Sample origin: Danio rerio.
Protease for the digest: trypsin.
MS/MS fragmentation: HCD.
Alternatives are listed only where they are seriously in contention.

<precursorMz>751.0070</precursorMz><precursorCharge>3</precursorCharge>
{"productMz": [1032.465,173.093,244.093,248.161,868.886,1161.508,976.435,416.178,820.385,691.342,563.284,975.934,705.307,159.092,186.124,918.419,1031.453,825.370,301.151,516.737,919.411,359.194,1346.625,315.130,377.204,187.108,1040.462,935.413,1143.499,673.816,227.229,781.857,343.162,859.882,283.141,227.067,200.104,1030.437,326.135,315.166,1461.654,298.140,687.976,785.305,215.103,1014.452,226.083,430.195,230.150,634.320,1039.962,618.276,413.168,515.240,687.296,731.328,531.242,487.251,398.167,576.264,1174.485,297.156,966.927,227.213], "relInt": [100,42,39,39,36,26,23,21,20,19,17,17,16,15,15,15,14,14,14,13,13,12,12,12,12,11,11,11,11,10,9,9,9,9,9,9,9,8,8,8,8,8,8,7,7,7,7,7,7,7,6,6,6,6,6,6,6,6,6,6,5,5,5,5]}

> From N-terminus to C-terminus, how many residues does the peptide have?
Residues: 21.

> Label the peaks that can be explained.
y9 at 1032.47, b2 at 173.09, QD internal at 244.09, y2 at 248.16, y16++ at 868.89, y10 at 1161.51, y18++ iso1 at 976.44, b4 at 416.18, y7 at 820.39, y6 at 691.34, y4 at 563.28, y18++ at 975.93, imm(W) at 159.09, GK internal at 186.12, y17++ at 918.42, y19-NH3++ at 1031.45, y15++ at 825.37, b3 at 301.15, y9++ at 516.74, y3-H2O at 359.19, y12 at 1346.63, AQD internal at 315.13, y3 at 377.20, VS internal at 187.11, y19++ iso1 at 1040.46, y8 at 935.41, y10-H2O at 1143.50, y12++ at 673.82, y14++ at 781.86, QDV internal at 343.16, y16-H2O++ at 859.88, b3-H2O at 283.14, AQ internal at 200.10, GKE internal at 315.17, y13 at 1461.65, DV internal at 215.10, y9-H2O at 1014.45, QDVS internal at 430.20, y2-H2O at 230.15, y5 at 634.32, y19++ at 1039.96, y13++ at 731.33, b4-H2O at 398.17, GKE-H2O internal at 297.16, y18-H2O++ at 966.93

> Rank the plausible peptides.
TAQDVSSTDGKEPDEGAWETK, probability 99%

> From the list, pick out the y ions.
y2, y3, y4, y5, y6, y7, y8, y9, y10, y12, y13, y14, y15, y16, y17, y18 and y19.